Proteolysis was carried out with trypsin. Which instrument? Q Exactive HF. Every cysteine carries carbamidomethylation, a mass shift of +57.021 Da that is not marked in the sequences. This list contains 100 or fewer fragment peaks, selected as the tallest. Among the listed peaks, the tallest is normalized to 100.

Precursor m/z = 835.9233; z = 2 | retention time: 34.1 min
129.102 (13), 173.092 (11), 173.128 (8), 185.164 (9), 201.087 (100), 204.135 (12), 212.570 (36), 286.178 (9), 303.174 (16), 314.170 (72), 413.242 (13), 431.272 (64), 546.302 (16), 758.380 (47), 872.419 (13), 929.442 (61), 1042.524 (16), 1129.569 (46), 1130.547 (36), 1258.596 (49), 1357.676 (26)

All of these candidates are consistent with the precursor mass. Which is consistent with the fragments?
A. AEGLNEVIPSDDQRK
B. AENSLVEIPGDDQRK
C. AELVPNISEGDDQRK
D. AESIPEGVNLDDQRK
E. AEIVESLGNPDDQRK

E fits best. The b and y ion matches total 3 for A, 3 for B, 7 for C, 3 for D and 12 for E.

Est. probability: 99%
Peak labels:
- 201.087: b(2)+
- 314.170: b(3)+
- 431.272: y(3)+
- 929.442: y(8)+
- 1258.596: y(11)+
- 758.380: y(6)+
- 1129.569: y(10)+
- 1357.676: y(12)+
- 546.302: y(4)+
- 1042.524: y(9)+
- 872.419: y(7)+
- 129.102: y(1)-H2O+
- 413.242: b(4)+
- 173.092: a(2)+
- 286.178: a(3)+